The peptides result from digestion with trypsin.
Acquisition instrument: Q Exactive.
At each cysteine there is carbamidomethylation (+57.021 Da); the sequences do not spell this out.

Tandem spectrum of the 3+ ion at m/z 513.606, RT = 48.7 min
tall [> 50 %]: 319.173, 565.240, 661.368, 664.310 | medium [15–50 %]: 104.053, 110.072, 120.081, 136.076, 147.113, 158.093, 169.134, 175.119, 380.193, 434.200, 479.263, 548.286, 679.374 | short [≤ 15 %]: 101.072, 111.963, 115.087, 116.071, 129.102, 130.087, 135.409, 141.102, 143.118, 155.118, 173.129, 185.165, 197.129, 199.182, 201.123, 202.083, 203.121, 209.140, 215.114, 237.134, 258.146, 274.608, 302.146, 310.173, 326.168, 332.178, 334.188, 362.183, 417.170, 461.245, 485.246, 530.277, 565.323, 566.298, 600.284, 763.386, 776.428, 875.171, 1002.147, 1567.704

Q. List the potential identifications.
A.
- ELHVSIPVVMDSGR, probability 0.99

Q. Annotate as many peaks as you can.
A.
- 104.053: M immonium
- 110.072: H immonium
- 158.093: y1-NH3
- 169.134: internal PV-CO
- 173.129: internal SI-CO
- 175.119: y1
- 197.129: internal PV
- 201.123: internal SI
- 209.140: internal HV-CO
- 215.114: y2-NH3
- 237.134: internal HV
- 274.608: y5-NH3^2
- 302.146: y3-NH3
- 319.173: y3
- 362.183: b3-H2O
- 380.193: b3
- 417.170: y4-NH3
- 434.200: y4
- 461.245: b4-H2O
- 479.263: b4
- 548.286: b5-H2O
- 565.240: y5
- 566.298: b5
- 661.368: b6-H2O
- 664.310: y6
- 679.374: b6
- 763.386: y7
- 776.428: b7

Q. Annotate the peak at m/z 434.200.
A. That peak, m/z 434.200, is y4: the last 4 residues (DSGR), charge 1+.

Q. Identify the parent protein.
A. Glutamate dehydrogenase (gdhA, S6A4N9, Treponema pedis), residues 35 to 48.

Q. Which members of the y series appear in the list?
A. y1, y3, y4, y5, y6 and y7.